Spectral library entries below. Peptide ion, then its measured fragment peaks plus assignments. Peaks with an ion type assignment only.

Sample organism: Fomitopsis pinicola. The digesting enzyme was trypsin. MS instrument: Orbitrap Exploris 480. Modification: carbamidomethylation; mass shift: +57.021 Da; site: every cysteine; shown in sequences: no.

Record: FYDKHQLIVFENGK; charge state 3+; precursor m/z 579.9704
120.080 100 imm(F)
129.103 24 y1-H2O
136.076 27 imm(Y)
147.113 11 y1
204.134 18 y2
283.145 32 a2
318.177 22 y3
410.193 15 b6++
447.221 13 y4
594.284 15 y5
693.357 31 y6
Estimated confidence: 0.99